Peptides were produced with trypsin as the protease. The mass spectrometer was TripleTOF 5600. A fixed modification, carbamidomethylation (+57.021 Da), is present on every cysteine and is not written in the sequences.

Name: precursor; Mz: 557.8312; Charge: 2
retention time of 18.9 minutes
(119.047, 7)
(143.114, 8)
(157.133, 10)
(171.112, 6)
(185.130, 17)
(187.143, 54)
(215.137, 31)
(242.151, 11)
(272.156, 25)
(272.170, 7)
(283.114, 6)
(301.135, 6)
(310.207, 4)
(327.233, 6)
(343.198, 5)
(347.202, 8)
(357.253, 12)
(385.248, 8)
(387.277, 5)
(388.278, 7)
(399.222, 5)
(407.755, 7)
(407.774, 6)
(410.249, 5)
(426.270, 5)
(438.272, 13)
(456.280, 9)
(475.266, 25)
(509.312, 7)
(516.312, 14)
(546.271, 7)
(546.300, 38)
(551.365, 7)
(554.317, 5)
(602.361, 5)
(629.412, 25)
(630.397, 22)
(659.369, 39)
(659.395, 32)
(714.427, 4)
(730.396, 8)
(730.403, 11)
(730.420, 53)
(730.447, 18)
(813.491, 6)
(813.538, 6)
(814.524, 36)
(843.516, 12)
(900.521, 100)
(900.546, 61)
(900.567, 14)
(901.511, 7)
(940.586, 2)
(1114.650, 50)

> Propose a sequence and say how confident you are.
TIGLALAQATR (99%)

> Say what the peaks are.
347.202 -> y(3) | 475.266 -> y(4) | 546.300 -> y(5) | 659.395 -> y(6) | 730.420 -> y(7) | 843.516 -> y(8) | 900.521 -> y(9) | 215.137 -> b(2) | 272.156 -> b(3) | 385.248 -> b(4) | 456.280 -> b(5) | 438.272 -> b(5)-H2O | 551.365 -> b(6)-H2O | 187.143 -> a(2) | 1114.650 -> prec | 157.133 -> internal LA-CO | 171.112 -> internal IG | 185.130 -> internal LA | 242.151 -> internal GLA

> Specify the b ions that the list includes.
b2, b3, b4 and b5.

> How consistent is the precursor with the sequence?
Taking 557.8326 as the calculated m/z, the error equals -2.5 ppm.